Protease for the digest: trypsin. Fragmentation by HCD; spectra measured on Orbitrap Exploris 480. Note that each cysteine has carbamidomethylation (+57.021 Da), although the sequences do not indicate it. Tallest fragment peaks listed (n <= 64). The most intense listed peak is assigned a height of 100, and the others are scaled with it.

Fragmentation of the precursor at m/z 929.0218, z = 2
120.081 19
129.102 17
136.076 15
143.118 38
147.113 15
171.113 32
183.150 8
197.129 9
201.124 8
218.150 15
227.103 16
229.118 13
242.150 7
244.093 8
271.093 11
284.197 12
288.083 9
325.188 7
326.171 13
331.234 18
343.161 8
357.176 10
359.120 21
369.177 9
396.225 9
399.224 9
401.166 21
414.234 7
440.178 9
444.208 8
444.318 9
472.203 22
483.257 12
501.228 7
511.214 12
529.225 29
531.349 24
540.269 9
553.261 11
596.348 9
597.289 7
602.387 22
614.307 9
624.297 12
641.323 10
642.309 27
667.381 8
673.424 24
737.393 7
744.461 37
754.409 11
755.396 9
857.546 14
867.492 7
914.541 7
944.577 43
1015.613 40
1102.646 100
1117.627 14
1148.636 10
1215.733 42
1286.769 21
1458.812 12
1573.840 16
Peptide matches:
  GIIDGDALSASIAAASILAK	99%
Mods: none; Monoisotopic mass: 1856.0255 Da; Matched intensity: 67%; Neutral mass: 1856.029 Da; Order not fixed by the main ion series: G1-I2, G5-D6
Peak assignments: y1-H2O 129.102, a2 143.118, y1 147.113, b2 171.113, y2-NH3 201.124, y2 218.150, int(ID) 229.118, int(GDA) 244.093, b3 284.197, int(DGD) 288.083, y3 331.234, int(GDAL) 357.176, int(DGDA) 359.120, b4 399.224, int(IDGD) 401.166, y4 444.318, y5 531.349, b6-H2O 553.261, y6 602.387, b7-H2O 624.297, b7 642.309, y7 673.424, y8 744.461, b8 755.396, y9 857.546, y10 944.577, y11 1015.613, y12 1102.646, y13 1215.733, y14 1286.769, y16 1458.812, y17 1573.840